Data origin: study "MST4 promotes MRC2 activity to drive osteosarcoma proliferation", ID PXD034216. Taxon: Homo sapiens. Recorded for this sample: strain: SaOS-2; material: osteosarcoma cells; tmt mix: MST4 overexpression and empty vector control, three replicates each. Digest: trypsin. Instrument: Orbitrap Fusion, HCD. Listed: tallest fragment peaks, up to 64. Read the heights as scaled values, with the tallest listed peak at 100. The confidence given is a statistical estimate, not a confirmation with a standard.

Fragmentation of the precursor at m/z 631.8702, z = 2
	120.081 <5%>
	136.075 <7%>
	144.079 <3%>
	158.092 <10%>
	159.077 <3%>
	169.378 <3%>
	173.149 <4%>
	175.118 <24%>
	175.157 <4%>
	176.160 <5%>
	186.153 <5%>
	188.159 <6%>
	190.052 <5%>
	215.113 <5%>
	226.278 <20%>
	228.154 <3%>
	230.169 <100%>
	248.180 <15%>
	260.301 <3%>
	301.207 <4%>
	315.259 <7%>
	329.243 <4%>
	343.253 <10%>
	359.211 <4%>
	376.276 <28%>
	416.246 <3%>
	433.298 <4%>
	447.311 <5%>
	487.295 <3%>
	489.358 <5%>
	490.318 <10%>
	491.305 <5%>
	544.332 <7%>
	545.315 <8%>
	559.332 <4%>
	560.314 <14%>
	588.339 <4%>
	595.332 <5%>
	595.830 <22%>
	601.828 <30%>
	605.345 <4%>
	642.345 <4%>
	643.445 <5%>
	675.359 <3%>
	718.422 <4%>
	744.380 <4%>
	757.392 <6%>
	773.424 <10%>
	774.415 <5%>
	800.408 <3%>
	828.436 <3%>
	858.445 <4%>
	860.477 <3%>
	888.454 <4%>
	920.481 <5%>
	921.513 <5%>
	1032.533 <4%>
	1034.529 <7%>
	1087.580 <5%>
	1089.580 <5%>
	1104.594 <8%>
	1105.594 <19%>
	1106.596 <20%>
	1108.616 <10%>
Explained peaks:
376.276  y1 +K[TMT6plex]
490.318  y2 +N
605.345  y3 +D
718.422  y4 +L
920.481  y6 +SD
343.253  b1 +[TMT6plex]-L
545.315  b3 +SD
773.424  b5 +LD
315.259  a1
230.169  cleaved tag
Peptide call: [TMT6plex]-LSDLDNK[TMT6plex] (good)
Modified residues: a TMT 6/10/11-plex tag on the N-terminus and a TMT 6/10/11-plex tag on K7 | Molecular formula: C49[13C]8H97N11[15N]2O18 | Explained intensity: 33% | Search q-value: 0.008 | Protein: Dystonin (DST, Q03001) | Protein positions: 4752-4758 | Residues the ladder does not order: S2-D3